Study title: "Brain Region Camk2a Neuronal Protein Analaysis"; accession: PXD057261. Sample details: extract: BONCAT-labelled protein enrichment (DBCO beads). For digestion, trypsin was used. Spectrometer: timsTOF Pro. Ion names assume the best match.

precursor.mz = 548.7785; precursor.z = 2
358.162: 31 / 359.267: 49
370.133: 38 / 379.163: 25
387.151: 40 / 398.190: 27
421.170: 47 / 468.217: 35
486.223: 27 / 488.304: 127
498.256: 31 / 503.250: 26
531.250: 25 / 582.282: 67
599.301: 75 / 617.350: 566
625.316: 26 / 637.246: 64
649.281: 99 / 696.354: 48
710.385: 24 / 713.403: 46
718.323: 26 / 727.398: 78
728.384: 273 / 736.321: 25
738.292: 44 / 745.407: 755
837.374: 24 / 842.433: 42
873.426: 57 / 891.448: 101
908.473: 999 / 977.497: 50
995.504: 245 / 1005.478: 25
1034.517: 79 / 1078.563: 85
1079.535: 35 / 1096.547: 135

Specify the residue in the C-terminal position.
Lysine (K)

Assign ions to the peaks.
908.473 [y7]; 745.407 [y6]; 617.350 [y5]; 728.384 [y6-NH3]; 995.504 [y8]; 1096.547 [p]; 488.304 [y4]; 891.448 [y7-NH3]; 727.398 [y6-H2O]; 977.497 [y8-H2O]; 359.267 [y3]; 421.170 [internal YQE]; 738.292 [b6]; 387.151 [internal QEE]; 498.256 [y8++]; 358.162 [internal EEV]; 486.223 [internal QEEV]; 379.163 [internal SYQ]; 837.374 [b7]

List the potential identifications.
TSYQEEVIK
Estimated confidence: 0.99

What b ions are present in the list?
b6 and b7.

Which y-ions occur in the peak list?
y3, y4, y5, y6, y7 and y8.